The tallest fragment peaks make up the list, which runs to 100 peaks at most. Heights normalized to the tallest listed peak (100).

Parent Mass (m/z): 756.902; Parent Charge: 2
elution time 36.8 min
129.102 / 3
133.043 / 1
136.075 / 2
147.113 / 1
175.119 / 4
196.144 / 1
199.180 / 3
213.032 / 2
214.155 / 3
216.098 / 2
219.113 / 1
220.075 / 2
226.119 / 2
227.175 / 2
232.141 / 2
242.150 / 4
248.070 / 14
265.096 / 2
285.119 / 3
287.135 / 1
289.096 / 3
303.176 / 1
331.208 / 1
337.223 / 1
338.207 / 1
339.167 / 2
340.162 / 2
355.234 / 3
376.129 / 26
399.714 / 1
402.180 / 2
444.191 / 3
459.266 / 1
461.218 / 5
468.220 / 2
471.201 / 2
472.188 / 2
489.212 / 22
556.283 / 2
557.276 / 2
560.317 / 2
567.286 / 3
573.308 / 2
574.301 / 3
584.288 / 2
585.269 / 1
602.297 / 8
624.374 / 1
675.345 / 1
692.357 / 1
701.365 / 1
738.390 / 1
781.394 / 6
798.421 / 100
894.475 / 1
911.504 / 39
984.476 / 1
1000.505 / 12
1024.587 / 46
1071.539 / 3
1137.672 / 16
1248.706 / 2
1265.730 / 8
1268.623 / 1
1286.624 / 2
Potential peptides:
1. SC(+57.02)QLIIPQNQVGR - 99%
Chemical formula: C63H109N21O20S
Calculated monoisotopic mass: 1511.7878 Da
Share of listed intensity explained: 87%
Bond coverage: 11 of 12
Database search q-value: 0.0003
Order not shown by the fragments: S1-C2
Annotated peaks: 133.043 imm(C(cam)); 175.119 y(1); 199.180 internal-LI-CO; 214.155 internal-QL-CO; 220.075 a(2); 226.119 internal-PQ; 227.175 internal-LI; 232.141 y(2); 242.150 internal-QL; 248.070 b(2); 289.096 internal-C(+57.02)Q; 331.208 y(3); 340.162 internal-PQN; 355.234 internal-QLI; 376.129 b(3); 399.714 y(7)++; 402.180 internal-C(+57.02)QL; 459.266 y(4); 461.218 a(4); 468.220 internal-PQNQ; 471.201 b(4)-H2O; 472.188 b(4)-NH3; 489.212 b(4); 556.283 y(5)-NH3; 567.286 internal-PQNQV; 573.308 y(5); 574.301 a(5); 584.288 b(5)-H2O; 585.269 b(5)-NH3; 602.297 b(5); 701.365 y(6); 781.394 y(7)-NH3; 798.421 y(7); 894.475 y(8)-NH3; 911.504 y(8); 1024.587 y(9); 1137.672 y(10); 1248.706 y(11)-NH3; 1265.730 y(11)

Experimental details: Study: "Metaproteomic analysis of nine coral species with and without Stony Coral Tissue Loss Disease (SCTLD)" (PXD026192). Conditions of this sample: organism: Dichocoenia stokesii; material: coral nubbin (tissue with skeleton). Cleaved with trypsin. Measured on Orbitrap Fusion Lumos.